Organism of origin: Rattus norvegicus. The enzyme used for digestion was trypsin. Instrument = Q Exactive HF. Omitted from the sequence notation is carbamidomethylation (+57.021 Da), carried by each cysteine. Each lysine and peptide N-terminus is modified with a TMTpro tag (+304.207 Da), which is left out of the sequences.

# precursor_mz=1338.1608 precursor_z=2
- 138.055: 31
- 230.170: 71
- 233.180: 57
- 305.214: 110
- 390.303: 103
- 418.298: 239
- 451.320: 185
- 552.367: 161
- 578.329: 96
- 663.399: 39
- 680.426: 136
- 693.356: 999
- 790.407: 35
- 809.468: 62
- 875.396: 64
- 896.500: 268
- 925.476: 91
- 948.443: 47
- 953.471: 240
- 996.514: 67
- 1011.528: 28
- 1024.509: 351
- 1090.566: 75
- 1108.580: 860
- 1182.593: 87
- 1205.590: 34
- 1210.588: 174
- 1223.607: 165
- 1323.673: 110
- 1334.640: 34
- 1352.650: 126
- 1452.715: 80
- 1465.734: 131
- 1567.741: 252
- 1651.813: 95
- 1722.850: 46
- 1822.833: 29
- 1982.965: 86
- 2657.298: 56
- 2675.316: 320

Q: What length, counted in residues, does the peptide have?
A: 17 residues.

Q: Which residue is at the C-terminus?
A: Lysine, written K.

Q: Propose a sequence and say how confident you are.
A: ICDPYAWLEDPDSEQTK - 99%

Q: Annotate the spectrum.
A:
451.320,y1 +K
552.367,y2 +T
680.426,y3 +Q
809.468,y4 +E
896.500,y5 +S
1011.528,y6 +D
1108.580,y7 +P
1223.607,y8 +D
1352.650,y9 +E
1465.734,y10 +L
1651.813,y11 +W
1722.850,y12 +A
1982.965,y14 +PY
418.298,b1 +I
578.329,b2 +C
693.356,b3 +D
790.407,b4 +P
953.471,b5 +Y
1024.509,b6 +A
1210.588,b7 +W
1323.673,b8 +L
1452.715,b9 +E
1567.741,b10 +D
663.399,y3-NH3
1090.566,y7-H2O
1205.590,y8-H2O
1334.640,y9-H2O
390.303,a1
925.476,a5
996.514,a6
1182.593,a7
2675.316,precursor
305.214,whole tag